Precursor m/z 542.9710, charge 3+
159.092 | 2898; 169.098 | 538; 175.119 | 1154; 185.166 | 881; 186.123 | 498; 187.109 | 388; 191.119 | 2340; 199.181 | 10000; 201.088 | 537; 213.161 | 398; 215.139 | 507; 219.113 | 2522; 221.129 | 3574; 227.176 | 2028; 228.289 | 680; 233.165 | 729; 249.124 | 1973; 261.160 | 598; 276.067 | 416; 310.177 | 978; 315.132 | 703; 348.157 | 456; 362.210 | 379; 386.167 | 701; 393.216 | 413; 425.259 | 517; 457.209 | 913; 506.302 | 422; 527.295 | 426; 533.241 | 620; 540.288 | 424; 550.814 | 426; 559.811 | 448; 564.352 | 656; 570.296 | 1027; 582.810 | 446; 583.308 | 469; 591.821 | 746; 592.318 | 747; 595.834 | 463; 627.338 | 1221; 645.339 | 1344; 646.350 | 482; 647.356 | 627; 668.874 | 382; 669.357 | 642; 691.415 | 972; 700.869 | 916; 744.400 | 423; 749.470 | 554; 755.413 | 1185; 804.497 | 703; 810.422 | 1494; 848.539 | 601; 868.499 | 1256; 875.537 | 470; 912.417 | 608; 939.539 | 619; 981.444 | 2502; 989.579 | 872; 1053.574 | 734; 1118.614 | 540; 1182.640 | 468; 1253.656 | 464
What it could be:
  LIFAENAIK[Carbamidomethyl]LM[Oxidation]YK | 0.90
Formula: C76H123N17O20S
Matched intensity: 47%
Backbone bonds with an ion: 10 of 12
Order not fixed by the main ion series: Y12-K13
Annotation:
199.181,a2
227.176,b2
868.499,y6
627.338,y10^2+
755.413,y5
570.296,y4
310.177,y2
691.415,y5-CH4SO
700.869,y11^2+
457.209,y3
989.579,y8-CH4SO
592.318,y9^2+ iso1
591.821,y9^2+
1053.574,y8
315.132,int AEN
804.497,y6-CH4SO
386.167,int AENA
939.539,y7
875.537,y7-CH4SO
583.308,y9-NH3^2+
1182.640,y9
1253.656,y10
348.157,int FAE
582.810,y9-H2O^2+
527.295,y8^2+
506.302,y4-CH4SO
393.216,y3-CH4SO
668.874,y11-CH4SO^2+

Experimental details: Organism of origin: Bombyx mori. Sample details: material: whole animal; time: pupa, day 3 post-pupation; stage: pupa. The digesting enzyme was trypsin. Data were collected with HCD fragmentation on Orbitrap Exploris 480.